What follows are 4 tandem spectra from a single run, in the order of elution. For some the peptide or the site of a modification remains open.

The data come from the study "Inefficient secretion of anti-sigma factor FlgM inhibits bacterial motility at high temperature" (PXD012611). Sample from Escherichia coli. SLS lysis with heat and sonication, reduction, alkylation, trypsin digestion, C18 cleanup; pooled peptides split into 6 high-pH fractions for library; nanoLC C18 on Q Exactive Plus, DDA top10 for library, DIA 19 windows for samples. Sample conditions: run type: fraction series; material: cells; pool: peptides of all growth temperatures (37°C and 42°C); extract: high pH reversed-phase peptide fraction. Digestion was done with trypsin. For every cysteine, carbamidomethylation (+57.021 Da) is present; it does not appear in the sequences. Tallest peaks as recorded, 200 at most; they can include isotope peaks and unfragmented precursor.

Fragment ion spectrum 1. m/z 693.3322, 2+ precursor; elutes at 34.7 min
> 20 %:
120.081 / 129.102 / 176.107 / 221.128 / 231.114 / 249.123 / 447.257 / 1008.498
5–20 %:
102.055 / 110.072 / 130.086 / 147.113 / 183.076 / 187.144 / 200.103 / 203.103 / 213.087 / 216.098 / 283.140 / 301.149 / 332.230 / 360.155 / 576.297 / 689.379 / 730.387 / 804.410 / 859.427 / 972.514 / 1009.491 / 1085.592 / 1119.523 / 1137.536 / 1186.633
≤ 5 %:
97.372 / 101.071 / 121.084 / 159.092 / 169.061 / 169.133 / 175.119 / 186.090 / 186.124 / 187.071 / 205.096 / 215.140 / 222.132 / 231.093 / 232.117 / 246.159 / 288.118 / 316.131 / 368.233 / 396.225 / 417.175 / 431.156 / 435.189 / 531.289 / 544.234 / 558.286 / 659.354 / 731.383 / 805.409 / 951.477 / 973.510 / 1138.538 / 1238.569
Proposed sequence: unassigned
Part of the spectrum fits: AQTILEAQGEVAR, charge 2, m/z 693.37; its peaks: 175.12 y1, 200.10 b2, 301.15 b3, 531.29 y5, 730.39 y7, 859.43 y8, 972.51 y9, 1085.59 y10

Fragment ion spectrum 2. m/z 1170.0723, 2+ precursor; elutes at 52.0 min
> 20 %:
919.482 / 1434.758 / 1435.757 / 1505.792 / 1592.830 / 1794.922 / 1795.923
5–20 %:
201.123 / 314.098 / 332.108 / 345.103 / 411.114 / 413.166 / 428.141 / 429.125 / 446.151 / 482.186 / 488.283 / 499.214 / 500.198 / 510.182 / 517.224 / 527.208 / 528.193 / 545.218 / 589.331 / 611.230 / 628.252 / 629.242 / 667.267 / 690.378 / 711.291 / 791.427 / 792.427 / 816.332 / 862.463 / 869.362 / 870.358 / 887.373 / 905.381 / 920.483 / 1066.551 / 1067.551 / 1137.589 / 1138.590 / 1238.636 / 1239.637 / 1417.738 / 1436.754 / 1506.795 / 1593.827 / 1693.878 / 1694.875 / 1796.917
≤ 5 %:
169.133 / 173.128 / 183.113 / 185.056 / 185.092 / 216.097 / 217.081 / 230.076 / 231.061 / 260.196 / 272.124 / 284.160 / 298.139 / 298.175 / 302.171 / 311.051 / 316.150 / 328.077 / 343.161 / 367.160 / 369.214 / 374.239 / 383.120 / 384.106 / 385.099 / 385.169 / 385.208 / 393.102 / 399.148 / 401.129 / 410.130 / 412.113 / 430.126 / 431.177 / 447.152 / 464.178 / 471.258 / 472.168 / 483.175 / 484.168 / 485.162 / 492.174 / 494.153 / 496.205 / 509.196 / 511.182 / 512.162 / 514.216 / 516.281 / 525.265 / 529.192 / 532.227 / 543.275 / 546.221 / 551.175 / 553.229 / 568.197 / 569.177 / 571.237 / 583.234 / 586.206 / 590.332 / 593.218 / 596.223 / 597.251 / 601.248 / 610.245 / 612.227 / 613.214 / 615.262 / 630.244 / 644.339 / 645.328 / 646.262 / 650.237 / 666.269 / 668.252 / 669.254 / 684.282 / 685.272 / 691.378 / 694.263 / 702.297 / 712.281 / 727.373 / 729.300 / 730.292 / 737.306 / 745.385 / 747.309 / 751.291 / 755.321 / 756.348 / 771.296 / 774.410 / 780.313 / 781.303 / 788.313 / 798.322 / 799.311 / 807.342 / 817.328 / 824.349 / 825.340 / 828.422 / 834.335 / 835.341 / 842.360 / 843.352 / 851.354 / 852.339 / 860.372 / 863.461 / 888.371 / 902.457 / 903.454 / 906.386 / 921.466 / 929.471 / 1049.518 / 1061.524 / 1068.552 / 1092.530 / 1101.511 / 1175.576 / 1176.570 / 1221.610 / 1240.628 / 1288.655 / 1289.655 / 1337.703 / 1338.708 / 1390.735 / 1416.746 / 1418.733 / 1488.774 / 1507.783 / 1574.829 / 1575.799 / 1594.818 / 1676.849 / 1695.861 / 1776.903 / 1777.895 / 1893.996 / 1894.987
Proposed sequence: none found

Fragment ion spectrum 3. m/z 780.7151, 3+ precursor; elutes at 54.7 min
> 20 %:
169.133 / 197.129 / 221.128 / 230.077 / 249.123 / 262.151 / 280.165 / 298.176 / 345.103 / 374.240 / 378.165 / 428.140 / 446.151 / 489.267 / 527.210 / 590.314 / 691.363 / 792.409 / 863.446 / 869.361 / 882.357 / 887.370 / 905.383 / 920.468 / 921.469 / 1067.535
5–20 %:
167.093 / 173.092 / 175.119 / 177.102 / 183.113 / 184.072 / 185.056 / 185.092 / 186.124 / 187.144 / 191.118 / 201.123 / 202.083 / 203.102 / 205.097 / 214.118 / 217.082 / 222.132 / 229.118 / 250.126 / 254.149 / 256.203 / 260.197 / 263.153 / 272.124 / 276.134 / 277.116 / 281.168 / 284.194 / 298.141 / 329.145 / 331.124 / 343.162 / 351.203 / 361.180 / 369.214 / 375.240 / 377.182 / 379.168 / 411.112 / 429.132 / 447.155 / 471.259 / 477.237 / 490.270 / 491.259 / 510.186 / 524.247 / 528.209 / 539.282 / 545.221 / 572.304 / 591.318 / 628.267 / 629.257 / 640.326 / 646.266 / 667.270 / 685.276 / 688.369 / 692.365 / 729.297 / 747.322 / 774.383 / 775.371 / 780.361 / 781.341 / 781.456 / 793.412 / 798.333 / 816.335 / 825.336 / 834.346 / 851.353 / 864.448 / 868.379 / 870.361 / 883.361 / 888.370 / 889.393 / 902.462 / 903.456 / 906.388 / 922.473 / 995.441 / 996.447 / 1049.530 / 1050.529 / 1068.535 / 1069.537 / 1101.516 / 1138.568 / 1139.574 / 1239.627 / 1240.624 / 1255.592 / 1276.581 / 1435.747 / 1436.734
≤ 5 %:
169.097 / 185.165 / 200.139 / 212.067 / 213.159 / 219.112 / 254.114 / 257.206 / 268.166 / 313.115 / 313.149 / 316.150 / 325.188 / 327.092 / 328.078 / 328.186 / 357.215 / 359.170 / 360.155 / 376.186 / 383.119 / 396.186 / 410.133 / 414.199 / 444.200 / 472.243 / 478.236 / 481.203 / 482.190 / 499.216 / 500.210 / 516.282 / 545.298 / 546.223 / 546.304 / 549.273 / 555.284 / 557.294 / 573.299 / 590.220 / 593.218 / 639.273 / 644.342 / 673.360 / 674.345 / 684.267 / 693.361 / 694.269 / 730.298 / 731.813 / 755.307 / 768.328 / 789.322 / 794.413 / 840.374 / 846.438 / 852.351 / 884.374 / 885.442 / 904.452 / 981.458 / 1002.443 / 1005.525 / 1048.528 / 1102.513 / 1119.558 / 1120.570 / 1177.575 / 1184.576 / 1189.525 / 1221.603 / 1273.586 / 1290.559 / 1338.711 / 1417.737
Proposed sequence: unassigned

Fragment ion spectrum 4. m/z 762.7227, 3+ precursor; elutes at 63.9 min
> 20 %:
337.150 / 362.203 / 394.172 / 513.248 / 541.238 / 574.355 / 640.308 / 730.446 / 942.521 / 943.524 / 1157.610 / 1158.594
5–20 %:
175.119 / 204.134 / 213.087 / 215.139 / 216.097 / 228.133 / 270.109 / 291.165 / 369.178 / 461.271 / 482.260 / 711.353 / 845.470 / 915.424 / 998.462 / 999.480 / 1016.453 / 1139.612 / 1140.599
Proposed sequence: not identified